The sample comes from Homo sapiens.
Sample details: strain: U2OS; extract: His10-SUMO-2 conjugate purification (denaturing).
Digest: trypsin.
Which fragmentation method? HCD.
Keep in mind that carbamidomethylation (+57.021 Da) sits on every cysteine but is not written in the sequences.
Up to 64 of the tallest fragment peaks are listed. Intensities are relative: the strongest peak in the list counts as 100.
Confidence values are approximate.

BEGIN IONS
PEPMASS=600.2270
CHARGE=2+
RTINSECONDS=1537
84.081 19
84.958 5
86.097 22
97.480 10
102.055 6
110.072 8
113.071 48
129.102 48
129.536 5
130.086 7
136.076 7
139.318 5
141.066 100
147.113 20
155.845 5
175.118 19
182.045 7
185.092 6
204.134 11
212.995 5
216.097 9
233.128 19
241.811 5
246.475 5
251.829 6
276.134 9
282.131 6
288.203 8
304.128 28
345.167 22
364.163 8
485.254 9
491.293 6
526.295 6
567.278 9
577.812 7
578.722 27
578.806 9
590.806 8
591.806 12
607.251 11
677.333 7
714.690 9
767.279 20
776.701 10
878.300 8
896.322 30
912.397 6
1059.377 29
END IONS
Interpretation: (carb)-PYECDQCGK
Estimated probability: 0.99
Modified residues: carbamylation on the N-terminus | Formula: C47H70N14O19S2 | Calculated mass: 1198.4383 Da | Intensity explained: 57% | Bonds covered: 7 of 8 | Observed mass: 1198.439 Da | Residues whose order the peaks leave open: D5-Q6
Labelled peaks: 84.081 -> imm(K-NH3); 102.055 -> imm(E); 113.071 -> a1; 129.102 -> y1-H2O; 130.086 -> y1-NH3; 136.076 -> imm(Y); 141.066 -> b1; 147.113 -> y1; 204.134 -> y2; 276.134 -> a2; 304.128 -> b2; 364.163 -> y3; 607.251 -> y5; 767.279 -> y6; 896.322 -> y7; 1059.377 -> y8